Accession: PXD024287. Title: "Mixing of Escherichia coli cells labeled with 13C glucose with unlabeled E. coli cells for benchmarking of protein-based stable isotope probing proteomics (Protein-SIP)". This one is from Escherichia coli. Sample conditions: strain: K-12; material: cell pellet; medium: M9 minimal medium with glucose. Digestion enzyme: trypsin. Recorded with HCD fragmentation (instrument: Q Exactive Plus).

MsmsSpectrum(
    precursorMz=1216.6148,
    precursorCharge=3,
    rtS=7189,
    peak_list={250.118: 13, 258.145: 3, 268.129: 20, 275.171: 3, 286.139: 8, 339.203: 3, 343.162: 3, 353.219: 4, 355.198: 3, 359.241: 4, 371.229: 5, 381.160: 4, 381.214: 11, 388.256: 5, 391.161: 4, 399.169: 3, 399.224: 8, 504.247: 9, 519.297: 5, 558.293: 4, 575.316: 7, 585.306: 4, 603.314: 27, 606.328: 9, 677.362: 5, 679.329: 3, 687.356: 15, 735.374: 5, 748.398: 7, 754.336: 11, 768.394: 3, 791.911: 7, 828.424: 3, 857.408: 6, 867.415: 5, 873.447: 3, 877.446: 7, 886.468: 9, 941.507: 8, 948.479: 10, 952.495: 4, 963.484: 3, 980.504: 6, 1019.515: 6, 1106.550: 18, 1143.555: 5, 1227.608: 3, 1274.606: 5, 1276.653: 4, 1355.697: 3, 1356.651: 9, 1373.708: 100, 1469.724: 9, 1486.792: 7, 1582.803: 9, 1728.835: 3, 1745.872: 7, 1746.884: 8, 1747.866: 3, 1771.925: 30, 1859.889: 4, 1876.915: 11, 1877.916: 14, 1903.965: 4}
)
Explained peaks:
m/z 275.17: y2+ +QK
m/z 388.26: y3+ +L
m/z 519.30: y4+ +M
m/z 606.33: y5+ +S
m/z 677.36: y6+ +A
m/z 748.40: y7+ +A
m/z 877.45: y8+ +E
m/z 948.48: y9+ +A
m/z 1019.52: y10+ +A
m/z 1106.55: y11+ +S
m/z 1276.65: y13+ +GI
m/z 1373.71: y14+ +P
m/z 687.36: y14++
m/z 1486.79: y15+ +L
m/z 1771.93: y18+ +PST
m/z 886.47: y18++
m/z 343.16: b4+
m/z 603.31: b6+ +FL
m/z 828.42: b8+ +PQ
m/z 941.51: b9+ +I
m/z 1356.65: b13+
m/z 1469.72: b14+ +L
m/z 1582.80: b15+ +L
m/z 1745.87: b16+ +Y
m/z 1876.92: b17+ +M
m/z 258.15: y2-NH3+
m/z 371.23: y3-NH3+
m/z 1355.70: y14-H2O+
m/z 585.31: b6-H2O+
m/z 1728.84: b16-NH3+
m/z 1859.89: b17-NH3+
m/z 575.32: a6+
m/z 286.14: int. GDL
m/z 339.20: int. LPQ
m/z 355.20: int. PGIS
m/z 391.16: int. GGEF
m/z 399.22: int. GDLL
m/z 1746.88: b16+ M+1
m/z 1877.92: b17+ M+1
Best hit: VGGEFLPQINEGDLLYMPSTLPGISAAEAASMLQK (secure)
PTMs: none; Precursor error: -1.0 ppm; Share of listed intensity explained: 73%; Cleavages seen: 22 of 34; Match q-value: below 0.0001; Organism: Escherichia coli; Observed mass: 3646.823 Da